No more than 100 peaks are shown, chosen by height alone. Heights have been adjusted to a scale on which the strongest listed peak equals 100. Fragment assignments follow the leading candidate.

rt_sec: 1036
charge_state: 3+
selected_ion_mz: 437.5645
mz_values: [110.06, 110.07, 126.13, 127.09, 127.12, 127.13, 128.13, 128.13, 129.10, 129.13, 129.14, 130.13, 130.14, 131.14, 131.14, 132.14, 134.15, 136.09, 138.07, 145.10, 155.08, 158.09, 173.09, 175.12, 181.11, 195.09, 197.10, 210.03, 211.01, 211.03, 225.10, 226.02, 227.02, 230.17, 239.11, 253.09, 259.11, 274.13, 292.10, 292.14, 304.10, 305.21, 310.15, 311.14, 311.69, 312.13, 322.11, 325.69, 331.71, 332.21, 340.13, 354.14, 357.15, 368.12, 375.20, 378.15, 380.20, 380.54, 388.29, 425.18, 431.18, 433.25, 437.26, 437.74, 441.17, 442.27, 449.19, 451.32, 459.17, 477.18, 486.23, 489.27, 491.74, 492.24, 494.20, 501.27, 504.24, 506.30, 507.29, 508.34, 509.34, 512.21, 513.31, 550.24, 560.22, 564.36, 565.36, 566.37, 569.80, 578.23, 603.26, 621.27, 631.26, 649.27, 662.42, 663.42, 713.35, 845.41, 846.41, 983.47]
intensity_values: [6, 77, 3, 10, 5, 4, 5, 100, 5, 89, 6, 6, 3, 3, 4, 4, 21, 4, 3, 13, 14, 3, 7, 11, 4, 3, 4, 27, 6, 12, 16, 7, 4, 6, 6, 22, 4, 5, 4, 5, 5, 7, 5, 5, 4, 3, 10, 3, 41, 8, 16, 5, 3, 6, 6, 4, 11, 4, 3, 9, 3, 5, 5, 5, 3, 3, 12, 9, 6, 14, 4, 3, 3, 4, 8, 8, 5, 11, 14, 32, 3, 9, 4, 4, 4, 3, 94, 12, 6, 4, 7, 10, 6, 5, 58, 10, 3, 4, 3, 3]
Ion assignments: 451.32 is y_1 +K[TMTpro], 508.34 is y_2 +G, 565.36 is y_3 +G, 662.42 is y_4 +P, 331.71 is y_4 2+, 501.27 is y_7 2+ +DSH, 569.80 is y_8 2+ +H, 380.20 is y_8 3+, 173.09 is b_2 +AT, 310.15 is b_3 +H, 425.18 is b_4 +D, 512.21 is b_5 +S, 649.27 is b_6 +H, 155.08 is b_2-H2O, 292.14 is b_3-H2O, 494.20 is b_5-H2O, 631.26 is b_6-H2O, 145.10 is a_2, 621.27 is a_6, 197.10 is int. SH-CO, 225.10 is int. SH, 239.11 is int. TH, 253.09 is int. HD, 322.11 is int. HDS-H2O, 340.13 is int. HDS, 354.14 is int. THD, 441.17 is int. THDS, 477.18 is int. HDSH, 110.07 is imm H, 305.21 is intact tag, 126.13 is reporter, 127.12 is reporter, 127.13 is reporter, 128.13 is reporter, 128.13 is reporter, 129.13 is reporter, 129.14 is reporter, 130.13 is reporter, 130.14 is reporter, 131.14 is reporter, 131.14 is reporter, 132.14 is reporter, 134.15 is reporter, 332.21 is y_4 2+ isotope, 380.54 is y_8 3+ isotope, 509.34 is y_2 isotope, 566.37 is y_3 isotope, 663.42 is y_4 isotope
Ranking:
- ATHDSHPGGK[TMTpro], probability 99%
PTMs: a TMTpro tag on K10 | Monoisotopic mass: 1309.6700 Da | Error: +1.3 ppm | Bond coverage: 8 of 9 | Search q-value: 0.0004 | From protein: Contactin-associated protein 1 (Cntnap1, O54991) | Species: Mus musculus | Precursor neutral mass: 1309.672 Da | Order taken from the database: A1-T2

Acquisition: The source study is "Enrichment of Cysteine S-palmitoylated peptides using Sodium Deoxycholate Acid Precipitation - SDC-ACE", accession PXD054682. The study's record names Acyrthosiphon pisum and Mus musculus. Conditions of this sample: material: tissue membrane protein fraction (pooled TMT mix of six tissues); tmt channels: kidney, heart, brain, liver, brown adipose tissue, white adipose tissue (2 replicates each), tissue mixture; extract: SDC-ACE enriched de-palmitoylated peptides; method: TMTpro labelling, high pH RP fractionation, Orbitrap Exploris 480, HCD; fraction: high pH fraction 05. For digestion, trypsin was used. Fragmentation method: HCD.